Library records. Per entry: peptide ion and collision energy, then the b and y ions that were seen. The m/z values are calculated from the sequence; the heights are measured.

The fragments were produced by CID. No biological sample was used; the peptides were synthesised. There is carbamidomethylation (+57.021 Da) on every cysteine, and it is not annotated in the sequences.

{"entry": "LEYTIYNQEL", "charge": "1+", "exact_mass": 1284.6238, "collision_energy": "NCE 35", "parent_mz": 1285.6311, "ms2": [[389.203,4,"y(3)"],[406.197,6,"b(3)"],[503.246,11,"y(4)"],[507.245,6,"b(4)"],[620.329,22,"b(5)"],[666.309,57,"y(5)"],[779.393,16,"y(6)"],[783.392,18,"b(6)"],[880.441,38,"y(7)"],[897.435,17,"b(7)"],[1025.494,56,"b(8)"],[1043.504,27,"y(8)"],[1154.536,100,"b(9)"],[1172.547,1,"y(9)"]]}

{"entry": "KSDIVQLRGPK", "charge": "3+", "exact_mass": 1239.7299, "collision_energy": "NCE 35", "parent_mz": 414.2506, "ms2": [[147.113,1,"y(1)"],[151.097,1,"y(3)^2+"],[216.134,1,"b(2)"],[229.148,1,"y(4)^2+"],[272.160,1,"b(5)^2+"],[285.690,1,"y(5)^2+"],[301.187,1,"y(3)"],[331.161,1,"b(3)"],[349.719,2,"y(6)^2+"],[392.732,1,"b(7)^2+"],[399.253,4,"y(7)^2+"],[444.245,1,"b(4)"],[455.795,15,"y(8)^2+"],[457.288,2,"y(4)"],[470.782,1,"b(8)^2+"],[499.293,2,"b(9)^2+"],[513.309,11,"y(9)^2+"],[543.314,1,"b(5)"],[547.819,4,"b(10)^2+"],[556.825,100,"y(10)^2+"],[570.372,5,"y(5)"],[671.372,1,"b(6)"],[698.431,2,"y(6)"],[784.456,1,"b(7)"],[797.499,1,"y(7)"],[910.583,1,"y(8)"]]}

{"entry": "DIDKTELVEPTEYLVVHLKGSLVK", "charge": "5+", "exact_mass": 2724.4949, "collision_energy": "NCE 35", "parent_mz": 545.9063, "ms2": [[180.136,1,"y(3)^2+"],[211.143,1,"y(6)^3+"],[229.118,16,"b(2)"],[246.181,1,"y(2)"],[252.163,1,"y(5)^2+"],[287.148,1,"b(5)^2+"],[294.524,1,"y(8)^3+"],[316.211,1,"y(6)^2+"],[327.547,1,"y(9)^3+"],[344.145,2,"b(3)"],[351.669,2,"b(6)^2+"],[359.265,1,"y(3)"],[360.569,3,"y(10)^3+"],[372.753,2,"y(7)^2+"],[398.264,6,"y(11)^3+"],[408.211,8,"b(7)^2+"],[441.282,8,"y(8)^2+"],[446.297,3,"y(4)"],[452.618,15,"y(12)^3+"],[457.745,7,"b(8)^2+"],[472.240,3,"b(4)"],[490.816,9,"y(9)^2+"],[495.633,6,"y(13)^3+"],[503.319,8,"y(5)"],[522.266,11,"b(9)^2+"],[529.315,18,"y(14)^3+"],[540.350,1,"y(10)^2+"],[570.793,4,"b(10)^2+"],[573.288,3,"b(5)"],[596.892,21,"y(11)^2+"],[604.680,21,"y(16)^3+"],[621.317,100,"b(11)^2+"],[631.414,5,"y(6)"],[637.703,15,"y(17)^3+"],[661.342,5,"b(17)^3+"],[675.398,19,"y(18)^3+"],[678.424,30,"y(12)^2+"],[685.838,5,"b(12)^2+"],[699.037,2,"b(18)^3+"],[702.330,10,"b(6)"],[718.412,4,"y(19)^3+"],[741.735,2,"b(19)^3+"],[742.945,8,"y(13)^2+"],[744.498,4,"y(7)"],[752.095,5,"y(20)^3+"],[760.742,3,"b(20)^3+"],[767.370,5,"b(13)^2+"],[789.753,1,"b(21)^3+"],[793.469,3,"y(14)^2+"],[794.793,1,"y(21)^3+"],[815.415,20,"b(7)"],[823.912,1,"b(14)^2+"],[827.448,1,"b(22)^3+"],[841.996,17,"y(15)^2+"],[860.470,1,"b(23)^3+"],[873.446,1,"b(15)^2+"],[881.557,1,"y(8)"],[906.517,6,"y(16)^2+"],[914.483,8,"b(8)"],[956.051,1,"y(17)^2+"],[980.625,1,"y(9)"],[991.509,1,"b(17)^2+"],[1012.593,1,"y(18)^2+"],[1043.526,4,"b(9)"],[1079.693,1,"y(10)"],[1127.638,1,"y(20)^2+"],[1191.686,1,"y(21)^2+"],[1192.778,1,"y(11)"],[1241.626,1,"b(11)"],[1305.741,1,"y(23)^2+"],[1355.841,1,"y(12)"],[1370.669,1,"b(12)"],[1533.732,1,"b(13)"]]}

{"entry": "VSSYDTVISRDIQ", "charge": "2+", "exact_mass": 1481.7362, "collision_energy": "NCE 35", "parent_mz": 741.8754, "ms2": [[260.160,3,"y(2)"],[274.140,1,"b(3)"],[366.206,3,"y(6)^2+"],[375.187,3,"y(3)"],[415.740,1,"y(7)^2+"],[437.203,2,"b(4)"],[466.264,1,"y(8)^2+"],[523.777,1,"y(9)^2+"],[531.289,22,"y(4)"],[552.230,15,"b(5)"],[618.321,65,"y(5)"],[648.825,4,"y(11)^2+"],[653.278,14,"b(6)"],[668.841,100,"b(12)^2+"],[692.341,1,"y(12)^2+"],[731.405,32,"y(6)"],[752.346,18,"b(7)"],[830.473,15,"y(7)"],[865.430,22,"b(8)"],[931.521,17,"y(8)"],[952.462,6,"b(9)"],[1046.548,12,"y(9)"],[1108.563,31,"b(10)"],[1209.611,4,"y(10)"],[1223.590,48,"b(11)"],[1296.643,4,"y(11)"],[1336.674,84,"b(12)"],[1383.675,1,"y(12)"]]}

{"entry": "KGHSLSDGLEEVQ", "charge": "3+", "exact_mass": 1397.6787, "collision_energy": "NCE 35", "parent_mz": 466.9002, "ms2": [[147.076,10,"y(1)"],[162.095,1,"b(3)^2+"],[186.124,1,"b(2)"],[246.145,2,"y(2)"],[262.153,1,"b(5)^2+"],[323.183,1,"b(3)"],[363.182,1,"b(7)^2+"],[375.187,1,"y(3)"],[410.215,1,"b(4)"],[448.235,4,"b(9)^2+"],[504.230,1,"y(4)"],[512.757,4,"b(10)^2+"],[523.299,1,"b(5)"],[577.278,22,"b(11)^2+"],[607.288,1,"y(11)^2+"],[610.331,1,"b(6)"],[626.812,100,"b(12)^2+"],[635.799,3,"y(12)^2+"],[674.336,1,"y(6)"],[725.358,1,"b(7)"],[782.379,1,"b(8)"],[789.362,1,"y(7)"],[876.395,1,"y(8)"],[895.463,1,"b(9)"],[989.479,1,"y(9)"],[1024.506,1,"b(10)"],[1153.548,1,"b(11)"]]}

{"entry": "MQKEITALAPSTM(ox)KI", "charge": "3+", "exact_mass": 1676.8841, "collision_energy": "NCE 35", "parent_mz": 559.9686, "ms2": [[204.120,1,"y(3)^2+"],[259.126,1,"b(4)^2+"],[260.106,3,"b(2)"],[260.197,3,"y(2)"],[298.160,1,"y(5)^2+"],[315.668,1,"b(5)^2+"],[346.686,29,"y(6)^2+"],[366.191,1,"b(6)^2+"],[382.205,11,"y(7)^2+"],[388.201,3,"b(3)"],[401.710,4,"b(7)^2+"],[407.232,2,"y(3)"],[438.747,3,"y(8)^2+"],[458.252,18,"b(8)^2+"],[474.265,2,"y(9)^2+"],[493.771,55,"b(9)^2+"],[508.280,2,"y(4)"],[517.244,9,"b(4)"],[542.297,16,"b(10)^2+"],[581.331,1,"y(11)^2+"],[585.813,1,"b(11)^2+"],[595.312,4,"y(5)"],[630.328,2,"b(5)"],[636.337,1,"b(12)^2+"],[692.365,100,"y(6)"],[709.855,9,"b(13)^2+"],[709.900,9,"y(13)^2+"],[731.376,1,"b(6)"],[763.402,12,"y(7)"],[773.902,4,"b(14)^2+"],[773.929,4,"y(14)^2+"],[802.413,4,"b(7)"],[876.486,2,"y(8)"],[915.497,5,"b(8)"],[947.523,1,"y(9)"],[986.534,14,"b(9)"],[1048.571,1,"y(10)"]]}